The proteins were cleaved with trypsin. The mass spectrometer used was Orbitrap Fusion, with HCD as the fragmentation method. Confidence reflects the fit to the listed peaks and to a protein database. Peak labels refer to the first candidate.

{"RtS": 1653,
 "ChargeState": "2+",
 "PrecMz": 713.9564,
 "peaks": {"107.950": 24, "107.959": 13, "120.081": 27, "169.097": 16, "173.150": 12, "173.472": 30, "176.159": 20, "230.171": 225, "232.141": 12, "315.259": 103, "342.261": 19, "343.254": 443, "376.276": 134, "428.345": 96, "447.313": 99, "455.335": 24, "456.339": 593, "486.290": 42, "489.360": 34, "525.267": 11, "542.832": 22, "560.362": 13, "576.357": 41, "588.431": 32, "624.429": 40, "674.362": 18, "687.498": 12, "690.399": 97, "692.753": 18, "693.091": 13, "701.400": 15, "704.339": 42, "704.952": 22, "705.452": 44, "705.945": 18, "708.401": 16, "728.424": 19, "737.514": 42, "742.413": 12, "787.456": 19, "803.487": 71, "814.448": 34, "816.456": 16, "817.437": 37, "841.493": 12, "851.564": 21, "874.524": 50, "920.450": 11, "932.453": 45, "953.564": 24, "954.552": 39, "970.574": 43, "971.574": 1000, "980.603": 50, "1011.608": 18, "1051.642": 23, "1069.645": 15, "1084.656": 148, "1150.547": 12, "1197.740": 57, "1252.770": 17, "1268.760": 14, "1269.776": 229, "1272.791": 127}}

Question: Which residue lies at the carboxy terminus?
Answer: That is lysine (K).

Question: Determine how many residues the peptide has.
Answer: Peptide length = 9 residues.

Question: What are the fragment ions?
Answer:
376.276 → y1
447.313 → y2
576.357 → y3
690.399 → y4
803.487 → y5
874.524 → y6
971.574 → y7
486.290 → y7²⁺
1084.656 → y8
542.832 → y8²⁺
343.254 → b1
456.339 → b2
624.429 → b4
737.514 → b5
851.564 → b6
980.603 → b7
1051.642 → b8
953.564 → y7-H2O
954.552 → y7-NH3
315.259 → a1
428.345 → a2
704.952 → p-H2O²⁺
169.097 → int. PA
525.267 → int. PALNE
230.171 → cleaved tag

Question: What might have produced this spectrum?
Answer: [+229.1629]-LIPALNEAK[+229.1629]
ID confidence: very strong

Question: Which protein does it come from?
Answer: Uncharacterized protein (CHLRE_16g695050v5, A0A2K3CS97), residues 570 to 578.

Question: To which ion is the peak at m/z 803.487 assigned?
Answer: m/z 803.487, ion y5, the last 5 residues (LNEAK), charge 1+.

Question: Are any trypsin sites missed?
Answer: None were missed.

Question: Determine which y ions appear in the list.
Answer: y1, y2, y3, y4, y5, y6, y7 and y8.